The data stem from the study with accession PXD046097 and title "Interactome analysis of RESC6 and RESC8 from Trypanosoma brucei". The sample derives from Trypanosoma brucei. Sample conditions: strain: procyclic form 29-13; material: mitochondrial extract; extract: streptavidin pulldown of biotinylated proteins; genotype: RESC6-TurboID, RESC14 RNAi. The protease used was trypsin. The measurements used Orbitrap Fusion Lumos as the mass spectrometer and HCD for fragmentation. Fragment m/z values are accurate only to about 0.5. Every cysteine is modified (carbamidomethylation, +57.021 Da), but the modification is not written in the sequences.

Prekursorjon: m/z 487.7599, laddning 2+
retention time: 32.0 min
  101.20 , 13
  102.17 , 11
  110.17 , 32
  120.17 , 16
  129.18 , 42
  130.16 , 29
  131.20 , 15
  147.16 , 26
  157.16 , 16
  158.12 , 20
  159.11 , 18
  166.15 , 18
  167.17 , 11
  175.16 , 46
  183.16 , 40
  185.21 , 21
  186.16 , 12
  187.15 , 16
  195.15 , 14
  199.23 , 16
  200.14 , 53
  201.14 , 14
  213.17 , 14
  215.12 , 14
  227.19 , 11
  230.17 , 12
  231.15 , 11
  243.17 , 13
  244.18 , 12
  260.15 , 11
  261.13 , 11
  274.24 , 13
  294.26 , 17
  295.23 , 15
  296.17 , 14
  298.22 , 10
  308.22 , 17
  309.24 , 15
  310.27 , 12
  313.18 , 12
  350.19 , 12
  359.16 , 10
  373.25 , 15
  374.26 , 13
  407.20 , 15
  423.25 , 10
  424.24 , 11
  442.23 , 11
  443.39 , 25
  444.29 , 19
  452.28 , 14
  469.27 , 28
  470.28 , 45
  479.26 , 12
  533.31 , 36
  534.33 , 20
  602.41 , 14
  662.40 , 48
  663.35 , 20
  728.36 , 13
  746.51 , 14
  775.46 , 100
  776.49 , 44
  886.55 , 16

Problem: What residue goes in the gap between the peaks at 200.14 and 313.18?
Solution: The two peaks differ by 113.04; this matches leucine or isoleucine (L/I), residue mass 113.08.

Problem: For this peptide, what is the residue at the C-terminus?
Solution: Arginine (R).

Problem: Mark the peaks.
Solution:
175.16,y1 +R
274.24,y2 +V
373.25,y3 +V
533.31,y4 +C
662.40,y5 +E
775.46,y6 +L
452.28,y7²⁺ +Q
200.14,b2 +AQ
313.18,b3 +L
442.23,b4 +E
602.41,b5 +C
157.16,y1-H2O
158.12,y1-NH3
183.16,b2-NH3
424.24,b4-H2O
663.35,y5 iso1
776.49,y6 iso1

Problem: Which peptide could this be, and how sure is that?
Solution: AQLECVVR
Confidence: confident

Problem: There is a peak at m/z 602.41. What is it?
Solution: The m/z 602.41 peak is b5, meaning the first 5 residues (AQLEC), charge 1+.

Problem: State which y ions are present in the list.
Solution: y1, y2, y3, y4, y5, y6 and y7.

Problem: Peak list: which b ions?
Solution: b2, b3, b4 and b5.